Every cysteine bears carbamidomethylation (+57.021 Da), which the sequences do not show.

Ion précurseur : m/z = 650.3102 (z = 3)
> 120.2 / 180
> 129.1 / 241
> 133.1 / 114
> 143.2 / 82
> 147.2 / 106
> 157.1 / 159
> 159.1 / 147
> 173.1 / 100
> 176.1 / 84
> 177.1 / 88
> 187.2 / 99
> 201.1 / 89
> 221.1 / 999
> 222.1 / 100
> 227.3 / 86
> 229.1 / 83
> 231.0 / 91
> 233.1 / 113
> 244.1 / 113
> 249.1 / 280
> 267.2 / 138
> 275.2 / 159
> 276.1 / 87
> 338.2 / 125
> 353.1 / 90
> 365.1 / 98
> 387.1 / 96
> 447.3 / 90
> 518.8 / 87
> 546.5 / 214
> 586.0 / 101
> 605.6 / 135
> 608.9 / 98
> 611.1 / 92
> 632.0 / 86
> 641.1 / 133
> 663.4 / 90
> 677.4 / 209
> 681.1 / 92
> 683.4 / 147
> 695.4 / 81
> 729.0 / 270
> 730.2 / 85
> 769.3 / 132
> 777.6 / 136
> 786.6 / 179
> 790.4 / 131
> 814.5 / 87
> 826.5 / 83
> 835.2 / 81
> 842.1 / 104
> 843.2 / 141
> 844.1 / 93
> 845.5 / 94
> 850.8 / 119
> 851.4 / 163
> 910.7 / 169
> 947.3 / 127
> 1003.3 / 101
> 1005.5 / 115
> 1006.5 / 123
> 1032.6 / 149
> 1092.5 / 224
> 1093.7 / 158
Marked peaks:
120.2 → immonium F
147.2 → y1
221.1 → a2
249.1 → b2
275.2 → y2
546.5 → y5
677.4 → y6
729.0 → y13++
786.6 → y14++
790.4 → y7
1005.5 → y9
1092.5 → y10
1093.7 → y10 isotope
Top hit: TFEDCGFSSQIMSAIKK
Estimated confidence: confident, 99%
Chemical formula: C84H133N21O28S2; Theoretical neutral mass: 1947.9070 Da; Precursor error: +0.9 ppm; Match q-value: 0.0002; Order not fixed by the main ion series: T1-F2, C5-F7, S9-Q10, S13-I15

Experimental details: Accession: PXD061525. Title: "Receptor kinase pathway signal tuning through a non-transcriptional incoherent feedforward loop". Organism(s): Arabidopsis thaliana. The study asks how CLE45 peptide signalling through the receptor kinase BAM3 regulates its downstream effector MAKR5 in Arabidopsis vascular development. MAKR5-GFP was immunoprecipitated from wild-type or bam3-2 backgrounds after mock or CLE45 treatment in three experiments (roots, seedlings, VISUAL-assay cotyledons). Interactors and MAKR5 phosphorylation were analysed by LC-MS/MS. Anti-GFP immunoprecipitation of MAKR5-GFP, SDS-PAGE, in-gel trypsin digestion (5 lane slices for shotgun, or MAKR5 band for phospho analysis); nano-LC C18 on an Orbitrap Fusion, DDA top speed, HCD, ion-trap MS2. Peptides were produced with trypsin as the protease. Acquisition was done on Orbitrap Fusion. The fragment scans are low resolution (about ±0.5 m/z).